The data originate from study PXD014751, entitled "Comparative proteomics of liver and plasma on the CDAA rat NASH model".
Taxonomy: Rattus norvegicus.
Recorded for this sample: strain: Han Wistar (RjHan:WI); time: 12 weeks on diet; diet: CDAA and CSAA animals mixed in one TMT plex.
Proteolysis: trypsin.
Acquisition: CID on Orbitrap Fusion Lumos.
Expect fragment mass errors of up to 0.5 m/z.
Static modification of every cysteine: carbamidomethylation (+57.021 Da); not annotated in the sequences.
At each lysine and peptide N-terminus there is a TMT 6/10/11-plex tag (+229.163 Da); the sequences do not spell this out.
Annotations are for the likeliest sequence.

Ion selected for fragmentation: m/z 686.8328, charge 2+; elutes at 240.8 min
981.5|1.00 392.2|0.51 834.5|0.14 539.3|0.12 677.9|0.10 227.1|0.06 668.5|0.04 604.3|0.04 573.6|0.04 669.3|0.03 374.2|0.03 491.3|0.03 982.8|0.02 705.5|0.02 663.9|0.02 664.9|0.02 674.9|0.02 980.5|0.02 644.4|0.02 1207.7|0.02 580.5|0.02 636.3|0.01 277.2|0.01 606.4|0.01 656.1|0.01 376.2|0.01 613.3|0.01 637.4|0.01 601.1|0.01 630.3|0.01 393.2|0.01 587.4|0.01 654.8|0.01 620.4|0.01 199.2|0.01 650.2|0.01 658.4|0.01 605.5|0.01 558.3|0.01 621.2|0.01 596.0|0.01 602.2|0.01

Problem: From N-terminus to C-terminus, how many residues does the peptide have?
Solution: Residue count: 9.

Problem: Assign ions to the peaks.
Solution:
374.2 y3-H2O
392.2 y3
393.2 y3 isotope
539.3 y4
668.5 y5
677.9 parent-H2O^2
705.5 b4
834.5 b5
981.5 b6
1207.7 b8

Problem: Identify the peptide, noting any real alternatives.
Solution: DVNFEFPEF [99%]

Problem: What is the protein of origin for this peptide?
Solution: Small ribosomal subunit protein eS7 (Rps7, P62083), residues 184 to 192; it is shared, with other genes numbering 1.

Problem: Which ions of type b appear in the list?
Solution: b4, b5, b6 and b8.

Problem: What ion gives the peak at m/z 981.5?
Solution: Ion: b6. m/z: 981.5. Corresponds to the first 6 residues (DVNFEF), charge 1+.

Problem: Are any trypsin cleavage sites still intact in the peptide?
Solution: It has none.